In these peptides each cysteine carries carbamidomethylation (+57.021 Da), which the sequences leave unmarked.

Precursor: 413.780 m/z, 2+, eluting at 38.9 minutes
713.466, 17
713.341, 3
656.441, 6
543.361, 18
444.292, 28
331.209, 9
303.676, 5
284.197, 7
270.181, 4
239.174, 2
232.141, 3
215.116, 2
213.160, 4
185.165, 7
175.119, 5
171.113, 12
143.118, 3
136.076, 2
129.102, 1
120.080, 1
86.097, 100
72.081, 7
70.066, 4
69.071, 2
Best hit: IGLVLVGR
Estimated probability: 0.99
Modifications: none
Chemical formula: C38H71N11O9
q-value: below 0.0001
Assigned peaks: 86.10 imm L/I | 444.29 y4 | 543.36 y5 | 713.47 y7 | 171.11 b2 | 331.21 y3 | 185.17 internal LV-CO | 284.20 b3 | 72.08 imm V | 656.44 y6 | 175.12 y1 | 213.16 internal LV | 270.18 internal GLV | 143.12 a2 | 232.14 y2 | 215.12 y2-NH3

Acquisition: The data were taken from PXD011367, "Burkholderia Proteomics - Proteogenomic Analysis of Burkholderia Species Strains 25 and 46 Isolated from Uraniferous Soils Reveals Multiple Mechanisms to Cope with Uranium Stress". Species: Burkholderia sp. H5.7(2011). Recorded for this sample: strain: SRS-46; genome: SAMN08567954; material: cells; treatment: untreated (no uranium); dose: 0 µM uranium; time: 1 day; medium: 4 M medium with 0.04% yeast extract. The proteins underwent trypsin digestion. The spectra were recorded on Q Exactive.